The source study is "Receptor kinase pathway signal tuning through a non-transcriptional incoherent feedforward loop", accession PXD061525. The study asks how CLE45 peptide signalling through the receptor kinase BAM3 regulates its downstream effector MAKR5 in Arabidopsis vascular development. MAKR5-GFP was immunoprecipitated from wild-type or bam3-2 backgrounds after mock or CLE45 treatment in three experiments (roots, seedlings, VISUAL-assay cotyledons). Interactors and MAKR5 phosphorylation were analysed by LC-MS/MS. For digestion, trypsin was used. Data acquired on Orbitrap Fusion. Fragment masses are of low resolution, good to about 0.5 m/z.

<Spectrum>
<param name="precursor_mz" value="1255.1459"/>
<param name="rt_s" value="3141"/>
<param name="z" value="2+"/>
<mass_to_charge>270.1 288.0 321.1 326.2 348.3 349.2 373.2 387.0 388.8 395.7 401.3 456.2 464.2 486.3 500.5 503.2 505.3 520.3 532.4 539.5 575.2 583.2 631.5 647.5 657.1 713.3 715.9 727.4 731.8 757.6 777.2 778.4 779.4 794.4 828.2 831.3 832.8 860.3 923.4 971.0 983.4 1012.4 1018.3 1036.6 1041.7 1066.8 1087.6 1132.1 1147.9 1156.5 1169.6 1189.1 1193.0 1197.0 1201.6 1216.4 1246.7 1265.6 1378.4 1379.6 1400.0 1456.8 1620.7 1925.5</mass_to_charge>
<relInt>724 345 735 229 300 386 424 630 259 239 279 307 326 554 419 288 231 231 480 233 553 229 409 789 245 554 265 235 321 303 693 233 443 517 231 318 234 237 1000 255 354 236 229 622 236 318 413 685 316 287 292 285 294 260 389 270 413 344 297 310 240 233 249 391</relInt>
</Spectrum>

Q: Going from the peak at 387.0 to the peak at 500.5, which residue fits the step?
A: The gap comes to 113.5. The residue that fits is leucine or isoleucine (L/I), residue mass 113.1.

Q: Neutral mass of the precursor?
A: 2508.277 Da = 2 × (m/z − 1.00728).

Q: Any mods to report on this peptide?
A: No, none to report.

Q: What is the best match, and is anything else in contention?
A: TSVVIGGFQLEDNLIEFDLASNK
Posterior probability: 99%

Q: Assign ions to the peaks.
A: [(923.4, "y8"), (647.5, "y6"), (270.1, "b3-H2O"), (387.0, "b4"), (1036.6, "y9"), (794.4, "y7"), (532.4, "y5"), (500.5, "b5"), (288.0, "b3"), (1379.6, "y12 M+1"), (348.3, "y3"), (1378.4, "y12"), (401.3, "y4-H2O"), (1620.7, "y14"), (1456.8, "b14-NH3"), (539.5, "b6-H2O")]

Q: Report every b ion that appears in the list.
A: b3, b4 and b5.

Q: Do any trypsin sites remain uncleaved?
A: None were missed.

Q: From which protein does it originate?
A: (thale cress) hypothetical protein (AT9943_LOCUS200, A0A7G2DS41), residues 388 to 410 (not unique: other genes encoding it, 1).